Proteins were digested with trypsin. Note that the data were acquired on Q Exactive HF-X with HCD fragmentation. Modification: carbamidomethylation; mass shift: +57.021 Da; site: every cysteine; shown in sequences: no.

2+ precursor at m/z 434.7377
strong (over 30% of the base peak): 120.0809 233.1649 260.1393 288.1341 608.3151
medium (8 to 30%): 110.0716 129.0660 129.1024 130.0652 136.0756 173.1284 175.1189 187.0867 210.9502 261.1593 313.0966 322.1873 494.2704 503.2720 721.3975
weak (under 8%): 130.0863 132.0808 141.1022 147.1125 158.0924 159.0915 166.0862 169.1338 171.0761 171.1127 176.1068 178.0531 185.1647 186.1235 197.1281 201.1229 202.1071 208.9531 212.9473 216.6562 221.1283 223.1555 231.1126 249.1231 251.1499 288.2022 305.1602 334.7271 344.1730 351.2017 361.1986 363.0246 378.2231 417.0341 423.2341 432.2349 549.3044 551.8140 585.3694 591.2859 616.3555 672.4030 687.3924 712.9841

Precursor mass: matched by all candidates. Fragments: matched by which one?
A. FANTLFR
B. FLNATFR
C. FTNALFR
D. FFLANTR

B
Match counts for b and y ions: 4 for A, 8 for B, 5 for C and 3 for D.

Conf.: 0.99
Explained peaks:
imm. F: 120.0809
y1-NH3: 158.0924
y1: 175.1189
a2: 233.1649
b2: 261.1593
y2-NH3: 305.1602
y2: 322.1873
y6^2: 361.1986
y3: 423.2341
y4: 494.2704
y5-NH3: 591.2859
y5: 608.3151
y6: 721.3975